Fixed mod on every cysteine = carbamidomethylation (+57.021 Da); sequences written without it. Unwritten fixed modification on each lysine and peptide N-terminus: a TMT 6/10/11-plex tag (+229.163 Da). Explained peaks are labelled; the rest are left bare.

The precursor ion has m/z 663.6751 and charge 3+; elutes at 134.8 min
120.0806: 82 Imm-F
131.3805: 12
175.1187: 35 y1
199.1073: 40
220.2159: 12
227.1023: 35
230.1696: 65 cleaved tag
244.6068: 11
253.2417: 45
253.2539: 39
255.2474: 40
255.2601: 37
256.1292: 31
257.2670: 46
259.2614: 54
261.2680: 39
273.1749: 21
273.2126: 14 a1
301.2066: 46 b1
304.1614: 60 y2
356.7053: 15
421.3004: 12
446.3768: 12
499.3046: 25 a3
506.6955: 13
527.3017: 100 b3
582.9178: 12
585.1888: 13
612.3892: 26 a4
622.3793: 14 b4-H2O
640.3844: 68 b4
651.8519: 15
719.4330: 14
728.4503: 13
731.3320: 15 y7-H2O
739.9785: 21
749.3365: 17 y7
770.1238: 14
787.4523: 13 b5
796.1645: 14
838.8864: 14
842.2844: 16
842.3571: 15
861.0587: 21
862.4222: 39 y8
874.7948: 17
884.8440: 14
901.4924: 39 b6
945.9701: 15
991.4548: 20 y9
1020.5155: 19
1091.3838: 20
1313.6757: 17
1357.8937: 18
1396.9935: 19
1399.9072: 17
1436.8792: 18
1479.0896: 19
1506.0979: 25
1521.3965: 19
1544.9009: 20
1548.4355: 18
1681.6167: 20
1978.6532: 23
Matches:
#1 APELFNPELGSSVDER - firm, 99%
Modified residues: only the fixed ones
Elemental formula: C84[13C]4H138N21[15N]O30
Explained intensity: 40%
Bond coverage: 10 of 15
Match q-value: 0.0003
Taxon: Mytilus galloprovincialis
Precursor neutral mass: 1988.003 Da
Order not shown by the fragments: P2-E3, G10-D14

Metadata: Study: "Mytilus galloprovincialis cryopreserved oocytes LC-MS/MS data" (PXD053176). Material from Mytilus galloprovincialis was analysed. The sample: material: oocytes; multiplexed conditions: seawater control, DMSO 1.5 M, ethylene glycol 1.5 M, each cryoprotectant with flash freezing or monitored slow freezing; fraction: 3. Digestion enzyme: trypsin. What were the spectra measured on? LTQ Orbitrap Elite.